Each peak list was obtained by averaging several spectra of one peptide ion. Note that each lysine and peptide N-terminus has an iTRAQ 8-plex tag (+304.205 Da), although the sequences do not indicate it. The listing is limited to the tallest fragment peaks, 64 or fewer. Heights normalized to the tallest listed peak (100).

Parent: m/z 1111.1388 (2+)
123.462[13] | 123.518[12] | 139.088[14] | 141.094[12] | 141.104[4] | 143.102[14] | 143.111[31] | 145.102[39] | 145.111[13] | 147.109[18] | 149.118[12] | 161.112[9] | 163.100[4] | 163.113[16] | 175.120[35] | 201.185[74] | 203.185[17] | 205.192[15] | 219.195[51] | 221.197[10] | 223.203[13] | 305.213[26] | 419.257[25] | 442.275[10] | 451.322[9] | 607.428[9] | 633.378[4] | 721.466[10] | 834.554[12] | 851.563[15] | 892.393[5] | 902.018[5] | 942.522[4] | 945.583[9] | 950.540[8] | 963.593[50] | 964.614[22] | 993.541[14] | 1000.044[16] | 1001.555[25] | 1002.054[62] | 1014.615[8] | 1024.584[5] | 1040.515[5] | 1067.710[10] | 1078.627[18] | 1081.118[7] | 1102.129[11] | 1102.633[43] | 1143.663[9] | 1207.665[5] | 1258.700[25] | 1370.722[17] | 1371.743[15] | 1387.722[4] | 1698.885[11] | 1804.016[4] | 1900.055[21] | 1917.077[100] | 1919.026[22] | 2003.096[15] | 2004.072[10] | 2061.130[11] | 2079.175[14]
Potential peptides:
#1 NKYEDEINKR, probability 0.99
Chemical formula: C76[13C]21H161N26[15N]3O29; Calculated mass: 2220.2631 Da; Matched intensity: 30%; Residues the ladder does not order: none
Matched peaks:
| m/z | ion |
|---|---|
| 175.12 | y1 |
| 305.21 | cleaved tag |
| 419.26 | b1 |
| 607.43 | y2 |
| 721.47 | y3 |
| 834.55 | y4 |
| 851.56 | b2 |
| 902.02 | y9 2+ |
| 945.58 | y5-H2O |
| 963.59 | y5 |
| 1014.62 | b3 |
| 1078.63 | y6 |
| 1102.13 | p-H2O 2+ |
| 1102.63 | p-NH3 2+ |
| 1143.66 | b4 |
| 1207.67 | y7 |
| 1258.70 | b5 |
| 1370.72 | y8 |
| 1371.74 | y8 iso1 |
| 1387.72 | b6 |

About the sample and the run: The biological material was derived from Escherichia coli. Precursor fragmentation: HCD.